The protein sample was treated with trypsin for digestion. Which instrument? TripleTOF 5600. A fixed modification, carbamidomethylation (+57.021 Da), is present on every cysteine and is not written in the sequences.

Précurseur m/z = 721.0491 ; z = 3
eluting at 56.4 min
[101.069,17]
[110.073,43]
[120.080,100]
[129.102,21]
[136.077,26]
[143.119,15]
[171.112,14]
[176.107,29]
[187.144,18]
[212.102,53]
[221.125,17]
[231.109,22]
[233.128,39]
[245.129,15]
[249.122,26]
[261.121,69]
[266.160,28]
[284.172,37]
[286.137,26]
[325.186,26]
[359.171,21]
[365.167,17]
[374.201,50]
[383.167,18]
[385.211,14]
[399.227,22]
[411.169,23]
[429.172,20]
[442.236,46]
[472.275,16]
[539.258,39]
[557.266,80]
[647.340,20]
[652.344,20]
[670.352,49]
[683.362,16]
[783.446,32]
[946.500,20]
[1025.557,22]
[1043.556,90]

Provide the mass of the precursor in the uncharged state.
The m/z less the proton mass (1.00728), all multiplied by 3, is 2160.125 Da.

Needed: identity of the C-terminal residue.
Lysine, symbol K.

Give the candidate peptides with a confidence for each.
FTLGLDFPNLPYLIDGTHK
Certainty: 99%

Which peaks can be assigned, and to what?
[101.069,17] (unknown)
[110.073,43] (imm H)
[120.080,100] (imm F)
[129.102,21] (y1-H2O)
[136.077,26] (imm Y)
[143.119,15] (internal LG-CO)
[171.112,14] (internal LG)
[176.107,29] (unknown)
[187.144,18] (unknown)
[212.102,53] (internal PN)
[221.125,17] (a2)
[231.109,22] (b2-H2O)
[233.128,39] (internal PY-CO)
[245.129,15] (internal FP)
[249.122,26] (b2)
[261.121,69] (internal PY)
[266.160,28] (y2-H2O)
[284.172,37] (y2)
[286.137,26] (unknown)
[325.186,26] (internal PNL)
[359.171,21] (internal FPN)
[365.167,17] (unknown)
[374.201,50] (unknown)
[383.167,18] (unknown)
[385.211,14] (unknown)
[399.227,22] (internal LGLD)
[411.169,23] (unknown)
[429.172,20] (unknown)
[442.236,46] (y4)
[472.275,16] (unknown)
[539.258,39] (y5-H2O)
[557.266,80] (y5)
[647.340,20] (b6)
[652.344,20] (y6-H2O)
[670.352,49] (y6)
[683.362,16] (unknown)
[783.446,32] (y7)
[946.500,20] (y8)
[1025.557,22] (y9-H2O)
[1043.556,90] (y9)